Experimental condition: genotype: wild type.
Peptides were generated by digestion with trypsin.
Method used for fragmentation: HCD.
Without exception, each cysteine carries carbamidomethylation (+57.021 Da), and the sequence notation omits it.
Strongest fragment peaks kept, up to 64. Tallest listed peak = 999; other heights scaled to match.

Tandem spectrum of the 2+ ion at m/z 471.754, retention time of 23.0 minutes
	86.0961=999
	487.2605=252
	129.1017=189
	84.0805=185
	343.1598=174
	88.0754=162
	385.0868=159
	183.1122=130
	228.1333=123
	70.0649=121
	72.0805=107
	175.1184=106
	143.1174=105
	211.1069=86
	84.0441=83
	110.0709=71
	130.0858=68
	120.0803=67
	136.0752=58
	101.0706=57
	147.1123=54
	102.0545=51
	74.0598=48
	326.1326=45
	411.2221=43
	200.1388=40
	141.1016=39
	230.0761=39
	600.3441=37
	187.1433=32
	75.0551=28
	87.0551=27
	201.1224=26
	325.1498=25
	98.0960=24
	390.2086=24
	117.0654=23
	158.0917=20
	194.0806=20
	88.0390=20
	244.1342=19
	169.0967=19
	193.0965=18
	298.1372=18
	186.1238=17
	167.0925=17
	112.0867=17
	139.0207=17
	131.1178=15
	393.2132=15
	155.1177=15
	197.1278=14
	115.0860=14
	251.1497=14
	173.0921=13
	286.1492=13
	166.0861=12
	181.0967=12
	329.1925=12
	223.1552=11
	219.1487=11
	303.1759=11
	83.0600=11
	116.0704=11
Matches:
  LNDLPSQR (almost certain)
Mods: none | Molecular formula: C39H67N13O14 | Calculated monoisotopic mass: 941.4930 Da | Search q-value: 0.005 | Observed mass: 941.493 Da | Specificity: one end was not made by the enzyme | Order not shown by the fragments: L1-N2
Interpreted peaks: 86.0961 = L/I immonium, 487.2605 = y4, 343.1598 = b3, 228.1333 = b2, 70.0649 = P immonium, 175.1184 = y1, 211.1069 = b2-NH3, 84.0441 = Q-NH3 immonium, 101.0706 = Q immonium, 326.1326 = b3-NH3, 200.1388 = a2, 230.0761 = internal-ND, 600.3441 = y5, 87.0551 = N immonium, 325.1498 = b3-H2O, 390.2086 = y3, 158.0917 = y1-NH3, 88.0390 = D immonium, 244.1342 = y4 2+, 112.0867 = R-NH3 immonium, 286.1492 = y2-NH3, 303.1759 = y2